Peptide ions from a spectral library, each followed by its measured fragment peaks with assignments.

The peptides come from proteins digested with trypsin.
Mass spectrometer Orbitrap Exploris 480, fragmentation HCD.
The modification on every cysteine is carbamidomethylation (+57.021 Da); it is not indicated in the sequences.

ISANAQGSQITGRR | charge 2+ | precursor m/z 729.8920
* (110.071 13)
* (112.087 12) "immonium R-NH3"
* (129.102 37)
* (136.076 8)
* (147.112 10)
* (155.081 5)
* (175.119 42) "y1"
* (183.112 8) "b2-H2O"
* (201.123 8) "b2"
* (226.119 7)
* (254.149 6) "b3-H2O"
* (299.138 5)
* (344.157 8) "internal-SANA"
* (371.214 6) "y3-NH3"
* (386.201 7) "b4"
* (457.238 6) "b5"
* (464.192 6)
* (467.236 10)
* (472.268 11) "y4-NH3"
* (533.764 8)
* (534.266 15)
* (537.290 7) "y10²⁺"
* (565.766 8)
* (566.267 25)
* (579.792 7)
* (585.799 7) "y11-NH3²⁺"
* (594.314 6) "y11²⁺"
* (621.320 7) "y12-NH3²⁺"
* (625.338 7)
* (629.832 16) "y12²⁺"
* (647.798 6)
* (664.836 5) "y13-NH3²⁺"
* (673.355 17) "y13²⁺"
* (696.831 6)
* (697.332 46)
* (700.368 7)
* (701.352 11)
* (707.873 12)
* (708.383 9)
* (712.379 18)
* (713.366 7)
* (714.887 8)
* (715.381 9)
* (716.359 5)
* (720.887 76) "prec-H2O²⁺"
* (721.380 100) "prec-NH3²⁺"
* (722.371 9)
* (780.373 6)
* (800.437 7) "y7-NH3"
* (857.455 33) "y8-NH3"
* (874.488 12) "y8"
* (930.459 8)
* (933.460 8)
* (985.512 19) "y9-NH3"
* (994.471 10)
* (1002.529 5) "y9"
* (1056.552 12) "y10-NH3"
* (1105.448 5)
* (1170.601 9) "y11-NH3"
* (1233.521 6)
* (1241.644 6) "y12-NH3"
* (1284.660 21) "b13"
* (1302.682 21)
* (1328.665 5) "y13-NH3"
Assignment confidence: 99%

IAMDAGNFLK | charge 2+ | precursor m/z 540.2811
* (101.071 17)
* (102.055 44)
* (104.053 60) "immonium M"
* (110.071 97)
* (115.087 14)
* (120.081 98) "immonium F"
* (129.102 100) "y1-H2O"
* (130.086 34) "y1-NH3"
* (136.076 73)
* (141.102 17)
* (143.118 15)
* (147.113 68) "y1"
* (157.133 90) "a2"
* (167.081 21)
* (169.097 21)
* (175.119 29)
* (183.113 14)
* (183.149 21)
* (185.129 79) "b2"
* (185.163 26)
* (187.090 25)
* (187.144 31)
* (197.128 20)
* (199.108 16)
* (199.180 21)
* (201.124 28)
* (207.113 29)
* (211.144 15)
* (215.139 30)
* (226.118 23)
* (227.101 15)
* (228.134 14)
* (235.094 14)
* (246.181 18)
* (295.145 15)
* (312.155 16)
* (315.203 39)
* (340.147 15)
* (388.209 18)
* (418.729 45)
* (448.733 22)
* (502.262 24)
* (531.254 39)
* (606.343 15)
* (611.343 15)
* (613.369 18)
* (615.345 16)
* (649.369 39) "y6"
* (692.449 29)
* (695.358 24)
* (739.380 16)
* (741.378 14)
* (745.393 15)
* (759.416 19)
* (764.394 69) "y7"
* (775.410 30)
* (815.428 28)
* (816.430 56)
* (836.450 17)
* (841.417 21)
* (895.436 92) "y8"
* (942.471 25)
* (952.455 15)
* (966.473 68) "y9"
Assignment confidence: 99%

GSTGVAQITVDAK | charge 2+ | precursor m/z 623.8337
* (101.071 25) "immonium Q"
* (102.163 5)
* (120.081 5)
* (129.102 46) "y1-H2O"
* (130.086 6) "y1-NH3"
* (136.076 32)
* (147.113 15) "y1"
* (171.113 12)
* (175.119 9)
* (181.097 13)
* (199.107 11)
* (218.150 9) "y2"
* (219.110 6)
* (228.096 5) "b3-H2O"
* (230.082 23)
* (246.181 6)
* (249.159 14)
* (260.197 6)
* (277.154 13)
* (285.119 6) "b4-H2O"
* (292.165 6)
* (309.156 26)
* (311.104 7)
* (327.166 9)
* (333.177 6) "y3"
* (435.258 14)
* (460.239 9)
* (510.254 5)
* (515.265 16)
* (522.261 8)
* (533.294 9) "y5"
* (588.292 8)
* (592.284 7)
* (614.844 7)
* (615.362 10)
* (615.854 7)
* (646.378 9) "y6"
* (651.303 7)
* (652.309 8)
* (722.403 6)
* (723.402 6)
* (737.383 8)
* (741.415 18)
* (772.458 10)
* (774.435 9) "y7"
* (821.391 6)
* (822.417 10)
* (842.468 6)
* (845.472 34) "y8"
* (866.423 7)
* (869.509 20)
* (918.468 35)
* (919.470 100)
* (937.461 25)
* (944.548 5) "y9"
* (955.546 6)
* (970.561 9)
* (1001.553 14) "y10"
* (1003.545 5)
* (1030.499 6)
* (1047.527 12)
* (1048.516 5)
* (1118.603 5)
* (1148.580 9)
Assignment confidence: 99%